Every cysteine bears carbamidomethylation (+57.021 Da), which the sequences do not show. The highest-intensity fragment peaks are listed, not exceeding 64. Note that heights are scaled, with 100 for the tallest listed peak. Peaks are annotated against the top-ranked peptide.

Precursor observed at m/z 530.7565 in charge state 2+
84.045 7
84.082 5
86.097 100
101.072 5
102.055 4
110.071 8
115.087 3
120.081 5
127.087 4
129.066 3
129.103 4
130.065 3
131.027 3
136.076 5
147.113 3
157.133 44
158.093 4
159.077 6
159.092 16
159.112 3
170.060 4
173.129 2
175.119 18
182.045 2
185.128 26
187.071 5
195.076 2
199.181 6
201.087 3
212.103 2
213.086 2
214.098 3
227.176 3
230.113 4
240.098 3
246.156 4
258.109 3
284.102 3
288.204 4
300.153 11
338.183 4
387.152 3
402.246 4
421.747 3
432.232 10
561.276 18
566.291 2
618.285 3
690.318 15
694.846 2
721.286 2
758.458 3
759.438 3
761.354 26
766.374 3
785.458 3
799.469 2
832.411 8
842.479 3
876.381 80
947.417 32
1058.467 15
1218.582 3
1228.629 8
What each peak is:
y1	175.119
y2	246.156
y3	432.232
y4	561.276
y5	690.318
y6	761.354
y7	876.381
y8	947.417
b2	185.128
b3	300.153
y1-17	158.093
a2	157.133
internal-AD-28	159.077
internal-AD	187.071
internal-AE	201.087
internal-ADA	258.109
internal-ADAE	387.152
immonium E-18	84.045
immonium L/I	86.097
immonium E	102.055
immonium W	159.092
Putative IDs:
1) LADAEEWAR (prob. 99%)
Chemical formula: C46H69N13O16
Theoretical neutral mass: 1059.4985 Da
Precursor error: -0.1 ppm
Matched intensity: 72%
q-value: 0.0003
Protein: N-acetyl-gamma-glutamyl-phosphate reductase (argC, Q9I5Q9)
Location: 104-112
Protein's organism: Pseudomonas aeruginosa

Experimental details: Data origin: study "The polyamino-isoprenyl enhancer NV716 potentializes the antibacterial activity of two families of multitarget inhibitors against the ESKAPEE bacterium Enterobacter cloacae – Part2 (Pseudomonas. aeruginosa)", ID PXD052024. Sample species: Pseudomonas aeruginosa BWHPSA046. The sample: strain: PAO1; material: total cell lysate; extract: streptavidin enrichment of desthiobiotin-clicked proteins. The protease used was trypsin. Data acquired on Q Exactive Plus. Multiply charged fragments may be listed at their singly charged m/z, since the data were charge-deconvoluted.